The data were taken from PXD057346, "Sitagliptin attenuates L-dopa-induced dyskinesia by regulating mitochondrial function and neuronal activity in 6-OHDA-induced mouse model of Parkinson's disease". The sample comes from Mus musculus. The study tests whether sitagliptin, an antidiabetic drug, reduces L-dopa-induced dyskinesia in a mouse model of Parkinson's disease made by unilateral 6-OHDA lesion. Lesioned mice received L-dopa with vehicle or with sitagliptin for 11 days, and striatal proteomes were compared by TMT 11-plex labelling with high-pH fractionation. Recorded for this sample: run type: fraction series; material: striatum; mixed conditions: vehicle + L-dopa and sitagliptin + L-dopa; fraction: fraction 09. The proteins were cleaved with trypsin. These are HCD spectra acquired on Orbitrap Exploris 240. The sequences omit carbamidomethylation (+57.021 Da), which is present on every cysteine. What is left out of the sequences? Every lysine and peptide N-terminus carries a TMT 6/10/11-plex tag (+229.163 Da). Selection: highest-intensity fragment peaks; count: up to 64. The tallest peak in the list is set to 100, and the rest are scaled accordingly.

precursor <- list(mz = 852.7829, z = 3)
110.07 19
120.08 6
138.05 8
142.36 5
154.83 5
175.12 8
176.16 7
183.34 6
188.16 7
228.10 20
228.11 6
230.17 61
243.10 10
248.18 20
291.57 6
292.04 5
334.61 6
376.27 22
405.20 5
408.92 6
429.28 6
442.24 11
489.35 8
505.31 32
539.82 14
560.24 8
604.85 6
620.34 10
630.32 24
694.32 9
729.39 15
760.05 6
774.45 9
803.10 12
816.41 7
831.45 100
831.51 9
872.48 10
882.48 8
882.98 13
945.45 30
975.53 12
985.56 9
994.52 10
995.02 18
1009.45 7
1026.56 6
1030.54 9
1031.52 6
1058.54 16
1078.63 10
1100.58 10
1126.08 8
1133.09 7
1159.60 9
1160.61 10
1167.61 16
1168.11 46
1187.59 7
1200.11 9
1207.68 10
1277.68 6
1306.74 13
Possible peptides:
  M[+15.9949]ETSVSEIQVETKDEK | confident
Modifications: oxidation on M1
Elemental formula: C100[13C]12H189N22[15N]3O39S
Error: -13.3 ppm
Explained intensity: 52%
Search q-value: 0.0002
Protein match: A-kinase anchor protein 5 (Akap5, D3YVF0)
Position in protein: 1-16
Protein's organism: Mus musculus
Peak labels: 376.27 (y1), 505.31 (y2), 620.34 (y3), 1078.63 (y5), 539.82 (y5(2+)), 1207.68 (y6), 1306.74 (y7), 774.45 (y9(2+)), 882.48 (y11(2+)), 975.53 (y13(2+)), 694.32 (b4), 1009.45 (b7), 442.24 (b2-CH4SO), 630.32 (b4-CH4SO), 729.39 (b5-CH4SO), 816.41 (b6-CH4SO), 945.45 (b7-CH4SO), 1058.54 (b8-CH4SO), 831.45 (precursor-CH4SO(3+)), 230.17 (cleaved tag), 882.98 (y11(2+) iso1)